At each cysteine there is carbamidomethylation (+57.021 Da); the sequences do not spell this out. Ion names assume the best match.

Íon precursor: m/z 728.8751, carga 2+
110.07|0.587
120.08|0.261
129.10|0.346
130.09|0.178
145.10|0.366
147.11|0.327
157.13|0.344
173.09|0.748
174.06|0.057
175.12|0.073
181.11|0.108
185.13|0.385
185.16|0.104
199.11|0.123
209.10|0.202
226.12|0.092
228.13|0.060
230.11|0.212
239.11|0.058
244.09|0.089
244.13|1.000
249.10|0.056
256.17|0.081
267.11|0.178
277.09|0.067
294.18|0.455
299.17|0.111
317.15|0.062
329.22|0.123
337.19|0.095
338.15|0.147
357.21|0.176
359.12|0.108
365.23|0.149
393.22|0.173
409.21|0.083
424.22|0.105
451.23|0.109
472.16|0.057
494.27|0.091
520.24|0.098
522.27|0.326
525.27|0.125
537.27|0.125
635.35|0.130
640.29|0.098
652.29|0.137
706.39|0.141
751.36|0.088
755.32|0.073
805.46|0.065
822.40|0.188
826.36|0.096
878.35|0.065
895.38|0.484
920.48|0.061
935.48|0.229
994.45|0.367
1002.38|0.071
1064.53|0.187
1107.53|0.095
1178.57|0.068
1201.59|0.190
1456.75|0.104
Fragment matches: y1 (147.11) | y2 (294.18) | y3 (409.21) | y4 (537.27) | y5 (652.29) | y6 (751.36) | y7 (822.40) | y8 (935.48) | y9 (1064.53) | y10 (1201.59) | b2 (185.13) | b3 (256.17) | b4 (393.22) | b5 (522.27) | b6 (635.35) | b7 (706.39) | b8 (805.46) | b9 (920.48) | y1-H2O (129.10) | y1-NH3 (130.09) | y4-NH3 (520.24) | a2 (157.13) | a4 (365.23) | a5 (494.27) | prec (1456.75) | AH-CO internal (181.11) | AH internal (209.10) | HE-CO internal (239.11) | DQ internal (244.09) | HE-H2O internal (249.10) | HE internal (267.11) | AHE internal (338.15) | DQD internal (359.12) | LAHE internal (451.23) | immonium H (110.07) | immonium F (120.08)
Matches: {"ALAHEIAVDQDFK": 0.99}
Mods: none; Share of listed intensity explained: 56%; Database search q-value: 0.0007; From protein: SFRICE_001244 (LOC118271247, A0A2H1V8B2); Position in protein: 75-87; Species: Spodoptera frugiperda; Precursor neutral mass: 1455.736 Da; Peptide ends: one end was not made by the enzyme; Residues whose order the peaks leave open: A1-L2

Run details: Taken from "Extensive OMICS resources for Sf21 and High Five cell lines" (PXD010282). Species in the dataset: Spodoptera frugiperda and Trichoplusia ni. The sample: strain: Sf21; material: cells; extract: tryptic peptides, high pH reversed-phase prefractionated; method: MaxQuant Andromeda peak list, HCD FTMS. Cleavage enzyme: trypsin. Multiply charged fragments may be listed at their singly charged m/z, since the data were charge-deconvoluted.